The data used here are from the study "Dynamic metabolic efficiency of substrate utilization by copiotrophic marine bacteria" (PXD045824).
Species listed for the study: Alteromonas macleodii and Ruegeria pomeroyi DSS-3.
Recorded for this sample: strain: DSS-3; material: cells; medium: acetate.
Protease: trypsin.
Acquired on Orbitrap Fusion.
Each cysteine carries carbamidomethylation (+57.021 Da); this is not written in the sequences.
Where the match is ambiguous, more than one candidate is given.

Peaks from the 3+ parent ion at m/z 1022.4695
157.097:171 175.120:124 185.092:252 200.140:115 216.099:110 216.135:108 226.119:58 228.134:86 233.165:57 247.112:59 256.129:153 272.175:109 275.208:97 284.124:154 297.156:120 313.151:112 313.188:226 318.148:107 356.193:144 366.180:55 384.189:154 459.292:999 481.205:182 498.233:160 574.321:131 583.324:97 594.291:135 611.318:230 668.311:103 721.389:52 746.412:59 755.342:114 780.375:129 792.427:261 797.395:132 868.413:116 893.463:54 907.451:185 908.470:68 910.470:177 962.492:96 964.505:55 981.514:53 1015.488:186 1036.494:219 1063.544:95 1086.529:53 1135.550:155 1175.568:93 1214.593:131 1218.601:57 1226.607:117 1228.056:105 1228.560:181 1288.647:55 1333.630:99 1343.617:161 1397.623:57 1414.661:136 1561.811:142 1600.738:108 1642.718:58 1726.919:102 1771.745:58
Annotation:
275.208 y2
459.292 y4
574.321 y5
721.389 y6
792.427 y7
907.451 y8
1036.494 y9
1397.623 y12
1228.056 y21²⁺
185.092 b2
256.129 b3
313.151 b4
384.189 b5
498.233 b6
611.318 b7
797.395 b8
910.470 b9
981.514 b10
1218.601 y11-CH4SO
1333.630 y12-CH4SO
366.180 b5-H2O
481.205 b6-NH3
594.291 b7-NH3
780.375 b8-NH3
157.097 a2
228.134 a3
356.193 a5
583.324 a7
216.099 internal TN
216.135 internal SK
226.119 internal PAG
247.112 internal M[Oxidation]V
297.156 internal PAGA
313.188 internal PSK
1228.560 y21²⁺ M+1
Candidate sequences:
* SPAGANIWLATNVEDEDM[Oxidation]VEDAFDPSKK	high, 99%
Modifications: oxidation on M18; Elemental formula: C132H201N33O49S; Calculated monoisotopic mass: 3064.3972 Da; Share of listed intensity explained: 65%; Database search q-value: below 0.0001; From protein: Catalase-peroxidase (katG, Q5LLG6); Location: 343-370; Measured neutral mass: 3064.387 Da; Residues the ladder does not order: S1-P2, T11-E16, D17-V19, P25-S26